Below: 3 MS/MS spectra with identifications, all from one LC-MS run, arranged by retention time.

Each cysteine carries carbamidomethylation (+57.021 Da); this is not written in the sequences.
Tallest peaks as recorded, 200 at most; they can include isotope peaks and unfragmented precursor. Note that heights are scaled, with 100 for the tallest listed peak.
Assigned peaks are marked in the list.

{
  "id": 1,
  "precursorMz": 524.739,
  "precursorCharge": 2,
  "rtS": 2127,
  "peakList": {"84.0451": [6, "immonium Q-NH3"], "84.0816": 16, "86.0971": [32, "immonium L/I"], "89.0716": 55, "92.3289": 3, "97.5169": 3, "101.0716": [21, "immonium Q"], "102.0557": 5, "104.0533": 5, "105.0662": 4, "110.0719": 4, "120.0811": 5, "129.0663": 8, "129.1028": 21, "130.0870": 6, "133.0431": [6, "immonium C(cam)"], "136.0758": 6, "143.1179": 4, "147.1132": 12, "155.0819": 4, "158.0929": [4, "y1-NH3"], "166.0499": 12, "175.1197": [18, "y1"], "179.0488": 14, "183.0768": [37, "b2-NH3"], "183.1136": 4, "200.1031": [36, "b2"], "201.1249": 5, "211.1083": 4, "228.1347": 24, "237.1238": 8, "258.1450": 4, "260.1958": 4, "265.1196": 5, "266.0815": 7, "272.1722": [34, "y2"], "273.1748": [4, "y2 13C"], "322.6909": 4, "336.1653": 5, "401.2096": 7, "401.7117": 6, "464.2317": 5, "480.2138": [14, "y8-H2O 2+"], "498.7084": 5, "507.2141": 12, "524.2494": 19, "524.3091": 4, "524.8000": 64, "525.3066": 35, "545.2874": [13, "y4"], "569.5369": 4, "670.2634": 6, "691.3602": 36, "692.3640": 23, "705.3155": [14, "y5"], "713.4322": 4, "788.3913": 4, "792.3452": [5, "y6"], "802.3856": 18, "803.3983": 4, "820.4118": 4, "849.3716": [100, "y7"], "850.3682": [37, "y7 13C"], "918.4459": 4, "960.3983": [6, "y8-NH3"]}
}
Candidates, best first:
#1 AQGSCCLPR, probability 99%
Molecular formula: C40H69N15O14S2; Cleavages seen: 6 of 8; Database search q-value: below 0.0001; Precursor neutral mass: 1047.463 Da; Stretches of unproven order: A1-Q2, C6-L7

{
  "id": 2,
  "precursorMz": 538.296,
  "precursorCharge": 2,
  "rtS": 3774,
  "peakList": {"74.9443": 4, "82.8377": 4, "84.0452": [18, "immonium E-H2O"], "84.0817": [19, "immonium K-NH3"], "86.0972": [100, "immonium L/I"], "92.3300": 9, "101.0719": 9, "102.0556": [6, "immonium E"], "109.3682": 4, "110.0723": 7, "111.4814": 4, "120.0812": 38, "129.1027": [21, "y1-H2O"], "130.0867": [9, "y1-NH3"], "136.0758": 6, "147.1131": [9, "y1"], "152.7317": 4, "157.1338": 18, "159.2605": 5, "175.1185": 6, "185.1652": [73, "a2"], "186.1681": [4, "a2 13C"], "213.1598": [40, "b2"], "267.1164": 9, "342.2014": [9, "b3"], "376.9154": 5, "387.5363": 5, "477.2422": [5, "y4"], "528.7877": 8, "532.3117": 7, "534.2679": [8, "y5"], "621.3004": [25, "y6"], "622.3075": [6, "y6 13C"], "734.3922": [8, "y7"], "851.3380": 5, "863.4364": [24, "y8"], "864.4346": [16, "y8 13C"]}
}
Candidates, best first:
#1 LVELSGGCIK, probability 99%
Molecular formula: C46H82N12O15S; Cleavages seen: 6 of 9; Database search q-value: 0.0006; Precursor neutral mass: 1074.577 Da; Stretches of unproven order: L1-V2, G7-I9

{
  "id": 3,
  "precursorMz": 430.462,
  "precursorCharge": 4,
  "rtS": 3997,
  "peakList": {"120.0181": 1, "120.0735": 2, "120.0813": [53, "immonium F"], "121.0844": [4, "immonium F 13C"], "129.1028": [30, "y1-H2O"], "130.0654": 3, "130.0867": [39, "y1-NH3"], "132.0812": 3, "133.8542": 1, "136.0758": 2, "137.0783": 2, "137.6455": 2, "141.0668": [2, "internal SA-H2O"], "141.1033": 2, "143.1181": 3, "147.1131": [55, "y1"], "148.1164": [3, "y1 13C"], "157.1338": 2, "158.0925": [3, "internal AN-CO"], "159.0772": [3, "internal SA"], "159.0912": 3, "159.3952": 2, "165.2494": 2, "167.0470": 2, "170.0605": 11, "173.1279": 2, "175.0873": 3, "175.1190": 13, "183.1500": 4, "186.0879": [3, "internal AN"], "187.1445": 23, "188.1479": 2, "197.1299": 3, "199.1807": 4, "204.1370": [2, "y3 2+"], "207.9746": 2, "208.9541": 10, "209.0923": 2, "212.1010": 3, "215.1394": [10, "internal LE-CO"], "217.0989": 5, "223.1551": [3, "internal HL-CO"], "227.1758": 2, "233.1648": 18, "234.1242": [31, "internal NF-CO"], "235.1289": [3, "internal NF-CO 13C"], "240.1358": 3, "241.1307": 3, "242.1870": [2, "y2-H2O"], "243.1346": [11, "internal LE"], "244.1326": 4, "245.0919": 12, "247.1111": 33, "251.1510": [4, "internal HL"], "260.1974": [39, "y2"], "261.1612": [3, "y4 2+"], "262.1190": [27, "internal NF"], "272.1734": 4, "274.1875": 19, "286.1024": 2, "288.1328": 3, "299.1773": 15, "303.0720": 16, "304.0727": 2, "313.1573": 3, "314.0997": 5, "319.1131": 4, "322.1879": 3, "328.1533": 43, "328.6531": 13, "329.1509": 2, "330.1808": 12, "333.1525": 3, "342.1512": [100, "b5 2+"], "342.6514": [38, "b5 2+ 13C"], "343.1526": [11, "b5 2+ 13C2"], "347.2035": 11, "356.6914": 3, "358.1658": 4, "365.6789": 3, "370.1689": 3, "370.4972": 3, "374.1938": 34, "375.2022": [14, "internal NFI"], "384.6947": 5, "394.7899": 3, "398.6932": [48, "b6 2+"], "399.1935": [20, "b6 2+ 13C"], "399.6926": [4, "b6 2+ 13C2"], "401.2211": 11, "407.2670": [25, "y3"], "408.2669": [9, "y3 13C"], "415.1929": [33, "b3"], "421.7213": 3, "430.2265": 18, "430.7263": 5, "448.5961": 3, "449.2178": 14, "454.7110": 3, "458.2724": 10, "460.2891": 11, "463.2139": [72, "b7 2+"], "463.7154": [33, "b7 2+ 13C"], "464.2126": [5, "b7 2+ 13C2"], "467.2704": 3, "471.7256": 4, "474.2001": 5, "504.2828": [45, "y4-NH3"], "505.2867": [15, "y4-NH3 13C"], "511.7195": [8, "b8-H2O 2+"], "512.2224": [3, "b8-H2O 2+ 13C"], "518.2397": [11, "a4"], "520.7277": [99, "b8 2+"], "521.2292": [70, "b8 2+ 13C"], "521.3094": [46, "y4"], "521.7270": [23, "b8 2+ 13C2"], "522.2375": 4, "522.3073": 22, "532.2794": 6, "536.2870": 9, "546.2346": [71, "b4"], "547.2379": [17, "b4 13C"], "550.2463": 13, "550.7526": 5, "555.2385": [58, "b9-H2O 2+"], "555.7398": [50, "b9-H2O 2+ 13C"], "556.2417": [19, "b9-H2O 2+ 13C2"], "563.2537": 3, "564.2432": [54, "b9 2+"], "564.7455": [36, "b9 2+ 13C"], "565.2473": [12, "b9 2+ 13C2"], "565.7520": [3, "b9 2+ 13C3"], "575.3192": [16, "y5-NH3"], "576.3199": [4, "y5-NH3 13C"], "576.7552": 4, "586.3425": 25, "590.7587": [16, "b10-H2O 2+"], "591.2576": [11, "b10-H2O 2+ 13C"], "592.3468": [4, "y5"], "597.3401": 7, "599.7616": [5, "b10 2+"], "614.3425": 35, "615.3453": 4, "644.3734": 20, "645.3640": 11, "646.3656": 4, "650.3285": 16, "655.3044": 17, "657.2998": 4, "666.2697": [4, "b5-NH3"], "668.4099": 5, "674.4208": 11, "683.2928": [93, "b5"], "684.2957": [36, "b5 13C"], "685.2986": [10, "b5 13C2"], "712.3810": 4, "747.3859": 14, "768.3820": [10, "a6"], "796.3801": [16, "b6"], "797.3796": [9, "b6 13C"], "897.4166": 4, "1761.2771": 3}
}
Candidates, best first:
#1 REEMHLEDSANFIK, probability 99%
Molecular formula: C73H115N21O25S; Cleavages seen: 11 of 13; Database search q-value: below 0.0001; Precursor neutral mass: 1717.819 Da; Stretches of unproven order: R1-E3

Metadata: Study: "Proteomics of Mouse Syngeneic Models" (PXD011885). Organism: Mus musculus. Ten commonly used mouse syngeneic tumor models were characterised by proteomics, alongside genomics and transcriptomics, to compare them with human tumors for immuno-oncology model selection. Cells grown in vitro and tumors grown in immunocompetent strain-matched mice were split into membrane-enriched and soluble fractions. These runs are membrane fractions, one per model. The peptides result from digestion with trypsin. Recorded with HCD fragmentation (instrument: Q Exactive).